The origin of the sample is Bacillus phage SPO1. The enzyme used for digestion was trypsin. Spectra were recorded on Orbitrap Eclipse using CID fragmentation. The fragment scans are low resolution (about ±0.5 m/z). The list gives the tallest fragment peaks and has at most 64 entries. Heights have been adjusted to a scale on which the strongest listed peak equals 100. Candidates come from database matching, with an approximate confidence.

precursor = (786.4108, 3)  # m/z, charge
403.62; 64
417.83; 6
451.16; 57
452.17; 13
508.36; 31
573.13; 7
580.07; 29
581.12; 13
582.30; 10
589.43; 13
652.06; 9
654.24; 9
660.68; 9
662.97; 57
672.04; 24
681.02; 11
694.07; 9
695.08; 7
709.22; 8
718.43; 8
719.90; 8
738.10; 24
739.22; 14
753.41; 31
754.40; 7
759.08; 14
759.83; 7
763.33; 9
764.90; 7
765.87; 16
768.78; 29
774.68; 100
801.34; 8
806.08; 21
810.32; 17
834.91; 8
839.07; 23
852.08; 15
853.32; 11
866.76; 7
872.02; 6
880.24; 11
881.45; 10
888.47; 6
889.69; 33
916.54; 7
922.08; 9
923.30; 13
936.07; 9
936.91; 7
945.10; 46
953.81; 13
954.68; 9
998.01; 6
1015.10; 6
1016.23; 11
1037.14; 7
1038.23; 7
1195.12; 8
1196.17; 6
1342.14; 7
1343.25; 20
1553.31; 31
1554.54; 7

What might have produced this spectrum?
#1 [TMTpro]-YLIDLDGTM[Oxidation]YNGTEK[TMTpro]: 0.99

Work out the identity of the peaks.
451.16,y1
580.07,y2
681.02,y3
738.10,y4
852.08,y5
1015.10,y6
508.36,y6^2
660.68,y9^2
718.43,y10^2
774.68,y11^2
945.10,y14^2
694.07,b3
922.08,b5
1037.14,b6
672.04,b9^2
753.41,b10^2
810.32,b11^2
839.07,b12^2
889.69,b13^2
953.81,b14^2
709.22,y10-H2O^2
765.87,y11-H2O^2
801.34,b11-H2O^2
452.17,y1 iso1
739.22,y4 iso1

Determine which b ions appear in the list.
b3, b5, b6, b9, b10, b11, b12, b13 and b14.

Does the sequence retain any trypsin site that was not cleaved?
Zero missed sites.

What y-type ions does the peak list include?
y1, y2, y3, y4, y5, y6, y9, y10, y11 and y14.

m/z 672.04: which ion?
What appears at m/z 672.04 is b9^2, namely the first 9 residues (YLIDLDGTM), charge 2+.